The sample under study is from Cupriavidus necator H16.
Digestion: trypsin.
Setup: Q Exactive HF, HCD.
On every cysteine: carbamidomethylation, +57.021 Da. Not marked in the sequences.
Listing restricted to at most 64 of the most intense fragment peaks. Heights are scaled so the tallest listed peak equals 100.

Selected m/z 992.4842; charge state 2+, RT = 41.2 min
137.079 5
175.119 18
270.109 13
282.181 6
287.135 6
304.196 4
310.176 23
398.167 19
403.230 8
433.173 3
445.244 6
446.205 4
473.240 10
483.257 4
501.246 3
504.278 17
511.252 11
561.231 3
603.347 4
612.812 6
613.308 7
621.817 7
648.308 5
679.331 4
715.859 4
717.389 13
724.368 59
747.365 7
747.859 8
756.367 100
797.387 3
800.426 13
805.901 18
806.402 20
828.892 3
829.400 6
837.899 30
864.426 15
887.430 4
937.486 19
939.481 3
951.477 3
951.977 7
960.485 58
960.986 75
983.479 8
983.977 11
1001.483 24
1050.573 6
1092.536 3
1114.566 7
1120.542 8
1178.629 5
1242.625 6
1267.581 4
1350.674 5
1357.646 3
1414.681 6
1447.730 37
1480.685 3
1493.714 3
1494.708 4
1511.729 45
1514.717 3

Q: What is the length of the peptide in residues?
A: Number of residues: 17.

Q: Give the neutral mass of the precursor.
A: (m/z − 1.00728) × 2 = 1982.954 Da.

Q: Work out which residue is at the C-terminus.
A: Arginine, symbol R.

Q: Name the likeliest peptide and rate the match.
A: [-17.0265]-QVVYPGDQLHM[+15.9949]NVTVER [99%]

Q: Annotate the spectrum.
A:
175.119	y1
270.109	int PGD
282.181	a3
287.135	y2-NH3
310.176	b3
398.167	int PGDQ
403.230	y3
433.173	int YPGD
445.244	a4
473.240	b4
501.246	y8^2
504.278	y4
511.252	int PGDQL
603.347	y5
612.812	y10-H2O^2
613.308	y10-NH3^2
621.817	y10^2
648.308	int PGDQLH
679.331	y11^2
717.389	y6
724.368	y13-CH4SO^2
747.365	y13-H2O^2
747.859	y13-NH3^2
756.367	y13^2
800.426	y7-CH4SO
805.901	y14-CH4SO^2
806.402	y14-CH4SO^2 M+1
828.892	y14-H2O^2
829.400	y14-H2O^2 M+1
837.899	y14^2
864.426	y7
887.430	y15^2
937.486	y8-CH4SO
960.485	parent-CH4SO^2
960.986	parent-CH4SO^2 M+1
983.479	b9
983.977	parent-NH3^2
1001.483	y8
1050.573	y9-CH4SO
1114.566	y9
1120.542	b10
1178.629	y10-CH4SO
1242.625	y10
1267.581	b11
1350.674	y12-CH4SO
1357.646	y11
1414.681	y12
1447.730	y13-CH4SO
1480.685	b13
1493.714	y13-H2O
1494.708	y13-NH3
1511.729	y13